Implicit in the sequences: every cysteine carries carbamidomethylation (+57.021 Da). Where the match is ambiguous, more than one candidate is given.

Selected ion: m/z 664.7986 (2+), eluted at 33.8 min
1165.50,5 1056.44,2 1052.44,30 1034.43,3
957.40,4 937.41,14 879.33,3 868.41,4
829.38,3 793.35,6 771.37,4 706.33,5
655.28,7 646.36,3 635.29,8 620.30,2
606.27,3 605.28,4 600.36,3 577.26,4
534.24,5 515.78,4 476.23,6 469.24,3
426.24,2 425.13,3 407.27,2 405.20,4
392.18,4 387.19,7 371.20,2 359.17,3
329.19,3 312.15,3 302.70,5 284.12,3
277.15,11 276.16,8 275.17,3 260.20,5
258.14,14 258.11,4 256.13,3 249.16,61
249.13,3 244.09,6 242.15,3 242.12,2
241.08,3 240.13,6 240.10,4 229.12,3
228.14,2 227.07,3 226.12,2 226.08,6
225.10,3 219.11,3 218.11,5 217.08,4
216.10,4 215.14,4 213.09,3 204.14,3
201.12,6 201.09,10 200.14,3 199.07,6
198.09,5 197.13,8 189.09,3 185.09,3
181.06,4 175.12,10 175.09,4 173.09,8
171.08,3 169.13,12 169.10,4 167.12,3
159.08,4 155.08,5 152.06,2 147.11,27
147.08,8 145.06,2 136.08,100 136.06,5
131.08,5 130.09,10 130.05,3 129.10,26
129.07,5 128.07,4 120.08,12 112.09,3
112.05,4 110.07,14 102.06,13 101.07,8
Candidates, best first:
#1 YLDGSSATEEEK | 0.99
Mods: none | Chemical formula: C55H85N13O25 | Calculated mass: 1327.5780 Da | Error: +3.5 ppm | Backbone bonds with an ion: 10 of 11 | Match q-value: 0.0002 | Protein match: Protein NATD1 (CELE_ZK1098.11, G5EE42) | Residues: 81-92 | Neutral mass: 1327.583 Da | Order taken from the database: G4-S5
Identified fragments: 147.11 y1 +K, 276.16 y2 +E, 405.20 y3 +E, 534.24 y4 +E, 635.29 y5 +T, 706.33 y6 +A, 793.35 y7 +S, 937.41 y9 +GS, 1052.44 y10 +D, 1165.50 y11 +L, 277.15 b2 +YL, 392.18 b3 +D, 129.10 y1-H2O, 130.09 y1-NH3, 258.14 y2-H2O, 387.19 y3-H2O, 1034.43 y10-H2O, 249.16 a2, 131.08 int SA-CO, 145.06 int GS, 155.08 int AT-H2O, 159.08 int SA, 173.09 int AT, 201.12 int LD-CO, 229.12 int LD, 102.06 E immonium, 136.08 Y immonium

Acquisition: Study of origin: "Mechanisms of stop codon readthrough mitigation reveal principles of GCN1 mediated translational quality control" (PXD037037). Species in the dataset: Caenorhabditis elegans and Homo sapiens. The digest was prepared with trypsin. MS instrument: Q Exactive HF | fragmentation: HCD.